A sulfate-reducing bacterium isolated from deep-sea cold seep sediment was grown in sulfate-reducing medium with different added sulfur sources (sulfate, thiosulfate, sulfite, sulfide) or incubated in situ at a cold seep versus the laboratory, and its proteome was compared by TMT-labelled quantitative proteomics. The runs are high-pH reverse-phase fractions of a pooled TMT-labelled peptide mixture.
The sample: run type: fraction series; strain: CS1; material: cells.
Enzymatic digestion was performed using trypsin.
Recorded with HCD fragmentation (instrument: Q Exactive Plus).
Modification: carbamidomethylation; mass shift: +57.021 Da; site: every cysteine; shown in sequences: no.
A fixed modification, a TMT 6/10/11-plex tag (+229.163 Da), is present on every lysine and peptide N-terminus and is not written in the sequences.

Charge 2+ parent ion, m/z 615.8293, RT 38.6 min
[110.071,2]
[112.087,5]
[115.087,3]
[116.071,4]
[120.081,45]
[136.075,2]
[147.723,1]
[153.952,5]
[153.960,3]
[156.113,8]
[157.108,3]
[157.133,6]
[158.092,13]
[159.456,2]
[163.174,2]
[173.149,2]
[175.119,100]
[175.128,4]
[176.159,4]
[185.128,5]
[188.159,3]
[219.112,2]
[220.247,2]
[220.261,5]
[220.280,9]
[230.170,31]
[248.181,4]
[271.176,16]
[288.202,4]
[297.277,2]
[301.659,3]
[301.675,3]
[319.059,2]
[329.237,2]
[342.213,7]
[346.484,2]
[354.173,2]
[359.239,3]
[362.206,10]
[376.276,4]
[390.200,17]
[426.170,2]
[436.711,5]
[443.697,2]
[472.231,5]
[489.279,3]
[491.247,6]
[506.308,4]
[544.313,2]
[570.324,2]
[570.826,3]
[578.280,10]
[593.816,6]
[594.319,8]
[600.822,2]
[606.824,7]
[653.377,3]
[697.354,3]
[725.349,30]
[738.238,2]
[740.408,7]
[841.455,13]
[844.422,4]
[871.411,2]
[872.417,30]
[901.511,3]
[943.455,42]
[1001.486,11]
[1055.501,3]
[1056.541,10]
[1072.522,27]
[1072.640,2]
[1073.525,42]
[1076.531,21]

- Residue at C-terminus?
  R, arginine.

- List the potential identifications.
  CTSFFAIR
Estimated confidence: 99%

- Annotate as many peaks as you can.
  y1 (175.119), immonium F (120.081), b6 (943.455), tag ion (230.170), b4 (725.349), b5 (872.417), b1 (390.200), y2-NH3 (271.176), y7 (841.455), y1-NH3 (158.092), b3 (578.280), a1 (362.206), b7 (1056.541), y6 (740.408), prec-H2O++ (606.824), y3-NH3 (342.213), b2 (491.247), int(AI-CO) (157.133), immonium R-NH3 (112.087), int(AI) (185.128), y2 (288.202), a5 (844.422), y4 (506.308), y3 (359.239), y5 (653.377), y4-NH3 (489.279), a4 (697.354), y1-H2O (157.108), int(FA) (219.112)